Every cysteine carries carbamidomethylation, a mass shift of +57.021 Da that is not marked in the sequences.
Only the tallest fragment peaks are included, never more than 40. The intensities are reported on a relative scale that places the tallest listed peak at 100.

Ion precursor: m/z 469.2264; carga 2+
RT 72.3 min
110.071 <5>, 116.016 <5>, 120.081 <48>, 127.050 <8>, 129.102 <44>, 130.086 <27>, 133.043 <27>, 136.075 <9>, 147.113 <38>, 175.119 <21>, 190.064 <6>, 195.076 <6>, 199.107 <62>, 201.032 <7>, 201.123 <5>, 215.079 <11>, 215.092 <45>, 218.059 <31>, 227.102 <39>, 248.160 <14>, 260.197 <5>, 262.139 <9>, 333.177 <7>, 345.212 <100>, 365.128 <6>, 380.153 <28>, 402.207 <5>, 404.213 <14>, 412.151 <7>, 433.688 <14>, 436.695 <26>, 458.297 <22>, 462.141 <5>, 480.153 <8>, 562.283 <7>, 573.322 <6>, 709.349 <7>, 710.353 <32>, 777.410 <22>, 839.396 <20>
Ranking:
1. CGFDIPTK (confidence 0.99)
PTMs: only the fixed ones; Formula: C41H64N10O13S; Theoretical neutral mass: 936.4375 Da; Error: +0.8 ppm; Share of listed intensity explained: 58%; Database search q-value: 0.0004; Measured neutral mass: 936.438 Da; Order taken from the database: none
Explained peaks:
immonium F: 120.081
y1-H2O: 129.102
y1-NH3: 130.086
a1: 133.043
y1: 147.113
a2: 190.064
int. PT: 199.107
b2: 218.059
y2: 248.160
y3: 345.212
b3: 365.128
y4: 458.297
b4-H2O: 462.141
b4: 480.153
y5: 573.322
y7: 777.410

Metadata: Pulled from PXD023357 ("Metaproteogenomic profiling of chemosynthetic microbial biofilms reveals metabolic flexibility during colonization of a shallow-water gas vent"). The sample: organism: microbial mat metagenome (Epsilon- and Gammaproteobacteria); material: filamentous microbial biofilm; setting: shallow-water marine gas vent, about 3 m depth; extract: total protein, Laemmli buffer and urea, in-gel trypsin digest; method: label-free nanoLC-MS/MS, C18, Q Exactive HF, data-dependent acquisition. Proteins were cut into peptides with trypsin.